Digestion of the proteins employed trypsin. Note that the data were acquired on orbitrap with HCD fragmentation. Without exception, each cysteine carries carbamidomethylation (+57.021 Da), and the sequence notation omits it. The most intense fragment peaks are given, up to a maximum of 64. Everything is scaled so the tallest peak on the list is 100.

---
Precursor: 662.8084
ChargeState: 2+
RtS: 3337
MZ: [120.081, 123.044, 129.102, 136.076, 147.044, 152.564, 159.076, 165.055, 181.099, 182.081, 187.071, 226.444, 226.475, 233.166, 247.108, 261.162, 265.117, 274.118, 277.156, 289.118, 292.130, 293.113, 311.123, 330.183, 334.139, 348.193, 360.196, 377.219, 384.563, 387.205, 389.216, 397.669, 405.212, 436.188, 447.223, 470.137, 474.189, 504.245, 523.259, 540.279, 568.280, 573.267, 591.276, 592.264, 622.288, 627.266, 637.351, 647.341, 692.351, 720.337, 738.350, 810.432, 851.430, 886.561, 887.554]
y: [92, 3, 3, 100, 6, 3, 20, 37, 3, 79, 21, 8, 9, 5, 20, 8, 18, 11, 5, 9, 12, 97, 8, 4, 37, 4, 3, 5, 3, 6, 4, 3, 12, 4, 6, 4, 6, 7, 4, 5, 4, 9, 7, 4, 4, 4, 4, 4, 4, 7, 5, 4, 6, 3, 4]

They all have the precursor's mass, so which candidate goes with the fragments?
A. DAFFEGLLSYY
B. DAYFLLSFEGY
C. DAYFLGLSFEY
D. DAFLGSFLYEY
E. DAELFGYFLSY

D: DAFLGSFLYEY. Count the b and y ions that match: 3 for A, 2 for B, 3 for C, 10 for D and 2 for E.

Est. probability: 0.99
Peak assignments: [(136.076, "imm. Y"), (293.113, "y_2-H2O"), (120.081, "imm. F"), (182.081, "y_1"), (334.139, "b_3"), (187.071, "b_2"), (159.076, "a_2"), (405.212, "internal-FLGS"), (292.130, "internal-GSF"), (274.118, "internal-GSF-H2O"), (573.267, "b_6-H2O"), (311.123, "y_2"), (261.162, "internal-FL"), (720.337, "b_7-H2O"), (504.245, "b_5"), (591.276, "b_6"), (474.189, "y_3"), (447.223, "b_4"), (851.430, "b_8"), (233.166, "internal-FL-CO"), (277.156, "internal-LY"), (738.350, "b_7"), (348.193, "internal-SFL"), (330.183, "internal-SFL-H2O"), (389.216, "internal-AFLG")]